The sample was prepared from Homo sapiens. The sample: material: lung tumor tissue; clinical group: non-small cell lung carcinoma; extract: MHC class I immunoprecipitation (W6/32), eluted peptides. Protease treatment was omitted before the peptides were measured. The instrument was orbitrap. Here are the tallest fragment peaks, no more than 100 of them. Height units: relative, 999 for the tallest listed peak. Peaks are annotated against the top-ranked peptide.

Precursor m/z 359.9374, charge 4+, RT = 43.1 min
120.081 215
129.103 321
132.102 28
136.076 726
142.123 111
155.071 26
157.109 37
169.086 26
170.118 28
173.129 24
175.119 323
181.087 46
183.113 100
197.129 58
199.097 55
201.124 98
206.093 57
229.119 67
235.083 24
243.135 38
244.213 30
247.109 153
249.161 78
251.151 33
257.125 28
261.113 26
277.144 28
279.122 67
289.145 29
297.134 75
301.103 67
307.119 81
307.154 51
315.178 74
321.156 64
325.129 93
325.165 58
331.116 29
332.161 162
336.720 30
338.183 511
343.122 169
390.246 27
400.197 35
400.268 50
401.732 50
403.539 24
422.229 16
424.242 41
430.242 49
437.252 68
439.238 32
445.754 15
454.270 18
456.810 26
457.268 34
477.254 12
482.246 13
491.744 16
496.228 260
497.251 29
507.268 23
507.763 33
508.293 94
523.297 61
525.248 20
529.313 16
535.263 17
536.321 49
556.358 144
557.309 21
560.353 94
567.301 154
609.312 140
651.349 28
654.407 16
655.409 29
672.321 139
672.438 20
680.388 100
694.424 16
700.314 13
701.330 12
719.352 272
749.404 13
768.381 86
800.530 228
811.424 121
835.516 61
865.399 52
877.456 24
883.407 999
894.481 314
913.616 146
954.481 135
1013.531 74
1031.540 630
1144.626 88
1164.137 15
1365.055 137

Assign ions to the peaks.
175.119 [y1 +R]; 338.183 [y2 +Y]; 437.252 [y3 +V]; 536.321 [y4 +V]; 651.349 [y5 +D]; 894.481 [y7 +SR]; 1031.540 [y8 +H]; 1144.626 [y9 +L]; 157.109 [y1-H2O]; 321.156 [y2-NH3]; 877.456 [y7-NH3]; 1013.531 [y8-H2O]; 507.268 [y8-H2O^2+]; 507.763 [y8-NH3^2+]; 525.248 [b4-H2O]; 768.381 [b6-H2O]; 883.407 [b7-H2O]; 491.744 [b8-H2O^2+]; 251.151 [int. LH]; 496.228 [int. HSRD]; 136.076 [imm(Y)]

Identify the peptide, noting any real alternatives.
EYLHSRDVVYR, probability 99%

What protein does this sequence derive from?
RAC-beta serine/threonine-protein kinase (AKT2, P31751), residues 264 to 274.

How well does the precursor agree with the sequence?
m/z calculated: 359.9375. Resulting error: -0.2 ppm.

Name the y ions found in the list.
y1, y2, y3, y4, y5, y7, y8 and y9.

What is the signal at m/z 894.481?
At m/z 894.481 the ion is y7, which denotes the last 7 residues (SRDVVYR), charge 1+.